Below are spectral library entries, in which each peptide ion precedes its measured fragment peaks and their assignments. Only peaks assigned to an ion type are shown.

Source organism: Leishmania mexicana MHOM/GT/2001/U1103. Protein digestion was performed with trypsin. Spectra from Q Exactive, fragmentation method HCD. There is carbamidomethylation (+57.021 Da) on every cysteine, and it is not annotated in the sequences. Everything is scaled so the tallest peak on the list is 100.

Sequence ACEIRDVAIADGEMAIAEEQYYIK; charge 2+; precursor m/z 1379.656
m/z=2172.95; height=6; assignment=b20
m/z=2044.94; height=16; assignment=b19
m/z=1915.87; height=19; assignment=b18
m/z=1786.86; height=17; assignment=b17
m/z=1715.82; height=31; assignment=b16
m/z=1687.82; height=28; assignment=a16
m/z=1602.71; height=36; assignment=b15
m/z=1531.68; height=14; assignment=b14
m/z=1400.65; height=39; assignment=b13
m/z=1214.58; height=100; assignment=b11
m/z=1099.55; height=26; assignment=b10
m/z=1043.51; height=10; assignment=y8
m/z=1028.52; height=45; assignment=b9
m/z=1000.52; height=26; assignment=a9
m/z=972.46; height=6; assignment=y7
m/z=915.43; height=30; assignment=b8
m/z=887.43; height=12; assignment=a8
m/z=844.40; height=18; assignment=b7
m/z=843.43; height=12; assignment=y6
m/z=745.33; height=27; assignment=b6
m/z=630.30; height=10; assignment=b5
m/z=586.32; height=22; assignment=y4
m/z=458.19; height=6; assignment=AEEQ internal
m/z=423.26; height=25; assignment=y3
m/z=361.12; height=5; assignment=b3
m/z=327.13; height=12; assignment=YY internal
m/z=302.10; height=6; assignment=DGE internal
m/z=299.14; height=12; assignment=YY-CO internal
m/z=292.13; height=6; assignment=QY internal
m/z=260.20; height=23; assignment=y2
m/z=258.11; height=15; assignment=EQ internal
m/z=201.09; height=11; assignment=AE internal
Chance of being right: 99%

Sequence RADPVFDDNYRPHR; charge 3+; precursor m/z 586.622
m/z=1055.47; height=5; assignment=y8-NH3
m/z=916.41; height=8; assignment=b8
m/z=801.39; height=8; assignment=b7
m/z=792.37; height=5; assignment=b13^2+
m/z=708.34; height=20; assignment=y11^2+
m/z=580.94; height=13; assignment=p-NH3^3+
m/z=539.29; height=7; assignment=b5
m/z=511.30; height=6; assignment=a5
m/z=479.24; height=16; assignment=y7^2+
m/z=440.23; height=17; assignment=b4
m/z=421.72; height=8; assignment=y6^2+
m/z=413.20; height=6; assignment=y6-NH3^2+
m/z=409.23; height=27; assignment=y3
m/z=343.17; height=100; assignment=b3
m/z=326.15; height=14; assignment=b3-NH3
m/z=254.16; height=4; assignment=RP internal
m/z=235.12; height=3; assignment=PH internal
m/z=213.09; height=7; assignment=DP internal
m/z=197.13; height=7; assignment=PV internal
m/z=185.09; height=3; assignment=DP-CO internal
Chance of being right: 95%